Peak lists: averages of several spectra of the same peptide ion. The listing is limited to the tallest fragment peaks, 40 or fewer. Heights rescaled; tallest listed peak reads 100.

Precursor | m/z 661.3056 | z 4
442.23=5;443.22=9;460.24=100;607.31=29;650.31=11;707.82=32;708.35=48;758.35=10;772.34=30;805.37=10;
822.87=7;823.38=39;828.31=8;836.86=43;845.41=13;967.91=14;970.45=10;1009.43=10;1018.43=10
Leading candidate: ISHAEAVHPDELDEEFDTFPTSR
Probability correct: 90%
Molecular formula: C115H168N30O42 | Monoisotopic mass: 2641.1932 Da | Cleavages seen: 10 of 22 | Order not fixed by the main ion series: I1-V7, P9-L12, P20-R23
Interpreted peaks:
mz,ion
460.24,y4
708.35,b7
836.86,b15 2+
823.38,y7
707.82,b13 2+
772.34,b14 2+
607.31,y5
967.91,b17 2+
845.41,b8
650.31,b12 2+
1009.43,b18-H2O 2+
1018.43,b18 2+
805.37,y7-H2O
970.45,y8
443.22,y4-NH3
442.23,y4-H2O

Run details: Organism(s): Zea mays. Ions fragmented via CID.